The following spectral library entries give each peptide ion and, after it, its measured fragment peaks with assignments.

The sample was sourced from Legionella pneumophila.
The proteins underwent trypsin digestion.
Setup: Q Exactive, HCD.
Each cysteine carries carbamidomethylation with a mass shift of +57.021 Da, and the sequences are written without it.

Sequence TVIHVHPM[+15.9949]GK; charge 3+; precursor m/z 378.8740
101.071 9
110.072 20 immonium H
110.097 1
128.107 5
129.102 10 y1-H2O
130.086 2 y1-NH3
138.066 1
147.113 2 y1
155.118 5
166.053 34
166.061 13
173.128 100 a2
175.119 2
178.134 1
180.102 2
181.097 2
183.113 1 b2-H2O
185.165 12 internal VI-CO
186.124 2 y2-H2O
192.616 2 y4-CH4SO 2+
195.077 1
201.123 16 b2
204.134 5 y2
209.140 7 internal HV-CO
213.160 6 internal VI
214.301 4
214.307 1
223.155 5 internal IH-CO
224.615 4 y4 2+
234.124 9
235.119 2 internal HP
237.134 10 internal HV
245.095 4 internal PM[+15.9949]
251.150 26 internal IH
265.121 10
287.171 2 y3-CH4SO
302.116 1 internal PM[+15.9949]G
302.366 3
312.169 1 y8 3+
320.128 2
350.218 14 internal VIH
351.169 4 y3
356.182 6
364.144 1
366.213 2
374.193 2 internal HVH
384.224 13 y4-CH4SO
389.251 1
402.188 4
402.202 1
411.208 21 y7 2+
430.211 4 y4-H2O
433.256 1 b4-H2O
435.750 6 y8-CH4SO 2+
438.743 2
448.222 27 y4
451.266 1 b4
459.282 3
467.750 11 y8 2+
487.277 4 internal IHVH
488.319 2
503.273 3
517.283 2 y9 2+
521.283 3 y5-CH4SO
532.324 1 b5-H2O
550.334 1 b5
567.270 6
585.281 12 y5
620.351 7 y6-CH4SO
666.339 1
684.350 15 y6
739.420 2
757.410 1 y7-CH4SO
821.408 4 y7
Reliability: confident, 99%

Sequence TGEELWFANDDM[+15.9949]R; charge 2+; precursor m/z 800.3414
101.071 5
102.055 15 immonium E
110.072 7
120.081 16 immonium F
129.102 14
131.082 6 a2
132.102 4
136.076 9
147.113 5
157.097 4
157.134 6
159.076 33 b2
159.092 21 immonium W
166.086 11
169.086 9
171.113 5
173.128 6
174.055 9
175.119 10 y1
182.081 5
185.129 5
187.071 18 internal GE
187.144 6
197.129 5
199.181 8
201.123 9
212.684 8
214.118 5
215.139 11 internal EL-CO
226.082 5
227.175 5
228.134 10
229.154 9
231.098 6 internal EE-CO
241.082 9 internal EE-H2O
242.150 11
243.109 16
243.134 10 internal EL
245.186 5
247.111 7
258.156 21 y2-CH4SO
259.092 24 internal EE
260.124 5 a3
263.139 5
270.108 8 b3-H2O
279.134 11
285.155 4
288.119 46 b3
300.171 7 internal LW
302.364 8
316.114 21 internal GEE
322.154 35 y2
326.171 6
341.218 8
344.181 5
354.129 8
354.166 6 internal EEL-H2O
356.181 6
356.193 9
365.182 5
372.176 14 internal EEL
381.140 6
383.192 9
389.166 5 a4
399.151 21 b4-H2O
401.203 5
411.202 4
417.161 53 b4
429.198 9 internal GEEL
437.181 13 y3
484.239 5
485.224 11
494.224 7
502.250 21 a5
512.234 15 b5-H2O
530.245 29 b5
552.209 8 y4
558.219 10
602.253 14 y5-CH4SO
623.351 7
641.362 8
666.251 29 y5
671.303 8
673.290 37 y6-CH4SO
688.330 7 a6
698.314 8 b6-H2O
716.325 16 b6
737.288 64 y6
787.299 5
820.358 84 y7-CH4SO
863.393 7 b7
884.357 100 y7
926.567 8
1006.438 75 y8-CH4SO
1070.436 80 y8
1119.522 21 y9-CH4SO
1144.595 5
1183.520 18 y9
1248.564 7 y10-CH4SO
1312.562 5 y10
Reliability: confident, 99%

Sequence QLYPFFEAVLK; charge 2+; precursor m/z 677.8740
101.071 6 a1
102.055 2 immonium E
105.613 3
110.072 2
111.081 2
113.060 6
115.076 2
119.049 2
120.081 12 immonium F
123.081 4
129.066 4
129.102 12 y1-H2O
130.086 9 y1-NH3
136.076 100 immonium Y
141.066 4
147.113 18 y1
165.055 6
166.086 3
169.086 2
169.133 4
171.113 2 internal AV
175.090 3
182.081 20
187.108 4
193.097 8
196.144 28
197.128 28
201.123 2
203.085 5
214.155 66 a2
215.102 3
215.139 6
217.134 20 internal PF-CO
224.139 42 b2-H2O
225.123 9 b2-NH3
229.118 2
233.128 4 internal YP-CO
239.103 18
242.150 44 b2
242.186 3 y2-H2O
243.279 6
245.128 13 internal PF
260.197 17 y2
261.123 2 internal YP
272.124 2
277.118 3 internal FE
300.155 2 internal EAV
302.364 15
330.166 3
338.171 2
342.181 2
348.155 7 internal FEA
359.207 2
359.265 5 y3
360.192 2
364.202 2
387.202 19 b3-H2O
388.186 10 b3-NH3
392.196 8 internal PFF
405.213 33 b3
424.186 2 internal FFE
430.302 15 y4
434.755 2
447.224 4 internal FEAV
454.221 2
475.771 33 y8 2+
493.244 2
495.224 3 internal FFEA
503.229 2
521.240 14 internal PFFE
541.334 2 y5-H2O
557.303 4 y9 2+
559.345 10 y5
564.282 4
574.229 2
592.277 29 internal PFFEA
594.293 2
631.324 3 b5-H2O
663.351 6
668.869 17 prec-H2O 2+
684.304 3
691.345 29 internal PFFEAV
705.359 2
706.414 30 y6
729.391 2
755.340 5
770.349 2
776.435 2
804.429 10
826.413 2
853.482 21 y7
854.410 7
907.435 5 b7-H2O
950.535 92 y8
967.492 3
978.472 10 b8-H2O
1077.540 8 b9-H2O
1113.598 36 y9
1190.626 2 b10-H2O
1226.680 3 y10
Reliability: confident, 99%

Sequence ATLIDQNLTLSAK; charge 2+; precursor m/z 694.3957
100.076 5
101.071 5 immonium Q
109.946 3
110.060 5
110.072 5
120.081 9
126.055 4
127.087 3
129.102 10 y1-H2O
130.086 5 y1-NH3
136.076 8
138.055 10
141.102 3
143.118 4
145.097 11 a2
147.113 15 y1
155.081 14 b2-H2O
157.133 3
166.086 3
169.097 3
169.133 3
171.113 5
173.092 20 b2
173.128 3
175.119 4
185.128 3
185.165 3
186.087 3
187.144 37 internal TL-CO
188.071 3
197.128 5 internal TL-H2O
199.180 33 internal LI-CO
200.139 3 y2-H2O
201.123 4 y2-NH3
204.087 3
215.139 47 internal TL
218.150 9 y2
223.144 5
227.175 9 internal LI
228.134 3 internal NL
229.118 6 internal ID
234.145 9
240.170 3
242.150 4
244.093 4 internal DQ
250.118 5
267.134 4
268.165 99 b3-H2O
279.098 3
284.124 4
286.140 9
286.176 30 b3
296.124 6
299.171 10
302.364 10
305.182 22 y3
307.140 4
316.150 3
342.202 5 internal LID
357.177 3 internal IDQ
358.135 4 internal DQN
358.161 5
371.229 3
371.265 7 a4
376.170 4
399.151 5
399.260 4 b4
418.266 15 y4
471.219 5 internal IDQN
519.314 28 y5
551.293 30
554.256 5
572.268 4
586.811 6
606.336 4
616.349 6
632.398 12 y6
667.341 5
676.347 4
676.377 3
685.351 4
703.435 4
737.344 4
743.368 5
746.441 22 y7
755.357 4
818.460 4
854.446 3
857.473 11 y8-NH3
868.440 3
874.499 22 y8
929.445 3
971.515 4 y9-H2O
972.500 6 y9-NH3
989.526 100 y9
1004.525 10
1101.579 20
1102.613 39 y10
1172.613 4
1215.694 9 y11
Reliability: confident, 99%